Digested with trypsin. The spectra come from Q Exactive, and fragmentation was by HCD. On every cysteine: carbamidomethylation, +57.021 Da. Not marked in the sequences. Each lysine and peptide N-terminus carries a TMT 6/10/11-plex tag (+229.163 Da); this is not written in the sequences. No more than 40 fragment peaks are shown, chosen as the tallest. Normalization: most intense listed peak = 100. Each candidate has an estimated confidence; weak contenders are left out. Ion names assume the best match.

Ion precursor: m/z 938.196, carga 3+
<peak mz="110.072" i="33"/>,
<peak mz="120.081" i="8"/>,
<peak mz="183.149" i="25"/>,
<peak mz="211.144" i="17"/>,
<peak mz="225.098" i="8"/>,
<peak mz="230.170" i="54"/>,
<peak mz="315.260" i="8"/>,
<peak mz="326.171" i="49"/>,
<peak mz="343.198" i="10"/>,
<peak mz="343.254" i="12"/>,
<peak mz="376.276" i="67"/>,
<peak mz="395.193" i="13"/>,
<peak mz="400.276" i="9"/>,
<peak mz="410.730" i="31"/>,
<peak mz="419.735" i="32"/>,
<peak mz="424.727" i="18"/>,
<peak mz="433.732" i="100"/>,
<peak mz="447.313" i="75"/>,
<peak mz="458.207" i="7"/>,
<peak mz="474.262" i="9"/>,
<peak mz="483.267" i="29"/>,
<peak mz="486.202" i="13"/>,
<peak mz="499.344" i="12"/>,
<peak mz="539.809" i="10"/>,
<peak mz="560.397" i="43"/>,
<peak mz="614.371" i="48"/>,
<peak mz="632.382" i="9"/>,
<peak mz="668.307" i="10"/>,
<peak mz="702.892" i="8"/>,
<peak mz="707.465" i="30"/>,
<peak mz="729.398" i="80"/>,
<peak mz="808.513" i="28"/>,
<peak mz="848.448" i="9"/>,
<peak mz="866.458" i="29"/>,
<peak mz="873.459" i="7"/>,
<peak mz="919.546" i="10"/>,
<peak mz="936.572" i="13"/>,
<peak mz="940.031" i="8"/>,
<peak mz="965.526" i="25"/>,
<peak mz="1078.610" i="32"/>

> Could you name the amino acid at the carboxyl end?
Residue: lysine (K).

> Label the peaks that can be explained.
- 433.732: b6++
- 729.398: b5+
- 447.313: y2+
- 376.276: y1+
- 230.170: intact tag
- 326.171: internal-PLD
- 614.371: b4+
- 560.397: y3+
- 110.072: H immonium
- 1078.610: b8+
- 707.465: y4+
- 483.267: b7++
- 866.458: b6+
- 808.513: y5+
- 965.526: b7+
- 183.149: internal-LP-CO
- 424.727: b6-H2O++
- 211.144: internal-LP
- 486.202: internal-PLDC
- 936.572: y6+
- 499.344: b3+
- 343.254: b1+
- 343.198: internal-TLQ
- 919.546: y6-NH3+
- 539.809: b8++
- 848.448: b6-H2O+
- 474.262: b7-H2O++
- 400.276: b2+
- 315.260: a1+
- 120.081: F immonium
- 873.459: b14-H2O++

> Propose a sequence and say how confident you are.
IGVDN[+0.9840]HVLPLDCVTLQTFLAK
Conf.: firm, 99%
Close rivals: none close